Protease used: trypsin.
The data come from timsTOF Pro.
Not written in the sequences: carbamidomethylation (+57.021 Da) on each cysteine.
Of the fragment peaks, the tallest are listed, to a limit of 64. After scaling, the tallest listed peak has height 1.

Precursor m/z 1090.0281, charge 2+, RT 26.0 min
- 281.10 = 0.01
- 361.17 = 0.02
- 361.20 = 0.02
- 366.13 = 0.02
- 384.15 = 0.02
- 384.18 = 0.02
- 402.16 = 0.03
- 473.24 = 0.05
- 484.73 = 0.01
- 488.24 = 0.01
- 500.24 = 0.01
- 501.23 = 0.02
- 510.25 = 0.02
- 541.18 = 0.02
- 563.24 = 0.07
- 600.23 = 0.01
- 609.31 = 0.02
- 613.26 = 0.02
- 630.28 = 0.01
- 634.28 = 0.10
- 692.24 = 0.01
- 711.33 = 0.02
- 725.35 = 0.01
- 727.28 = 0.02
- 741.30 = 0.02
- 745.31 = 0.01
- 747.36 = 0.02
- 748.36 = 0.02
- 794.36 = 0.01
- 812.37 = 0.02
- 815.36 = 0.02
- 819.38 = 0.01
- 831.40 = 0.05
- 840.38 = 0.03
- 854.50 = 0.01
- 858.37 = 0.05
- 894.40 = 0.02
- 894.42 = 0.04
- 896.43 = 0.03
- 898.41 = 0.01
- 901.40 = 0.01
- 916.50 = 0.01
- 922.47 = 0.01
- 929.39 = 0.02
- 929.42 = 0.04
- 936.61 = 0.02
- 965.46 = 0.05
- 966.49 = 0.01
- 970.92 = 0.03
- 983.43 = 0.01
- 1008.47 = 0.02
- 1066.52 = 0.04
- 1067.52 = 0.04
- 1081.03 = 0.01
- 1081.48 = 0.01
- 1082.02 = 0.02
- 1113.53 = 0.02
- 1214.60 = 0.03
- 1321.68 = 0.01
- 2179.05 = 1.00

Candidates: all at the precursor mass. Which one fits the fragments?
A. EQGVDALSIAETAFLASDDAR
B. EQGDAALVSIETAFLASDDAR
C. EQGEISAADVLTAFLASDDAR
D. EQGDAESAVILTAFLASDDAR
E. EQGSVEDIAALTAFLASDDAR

Choice E (EQGSVEDIAALTAFLASDDAR). Ion matches (b and y): 8 for A, 8 for B, 9 for C, 8 for D and 15 for E.

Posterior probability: 99%
Matched peaks: y5 = 563.24, y6 = 634.28, y7 = 747.36, y8 = 894.42, y9 = 965.46, y10 = 1066.52, y13 = 1321.68, b4 = 402.16, b5 = 501.23, b6 = 630.28, b7 = 745.31, b8 = 858.37, b9 = 929.42, b11 = 1113.53, b12 = 1214.60, y16-NH3 2+ = 831.40, b4-H2O = 384.15, b6-NH3 = 613.26, b7-H2O = 727.28, b8-H2O = 840.38, b10-NH3 = 983.43, a5 = 473.24, p-H2O 2+ = 1081.03, p = 2179.05, y10 isotope = 1067.52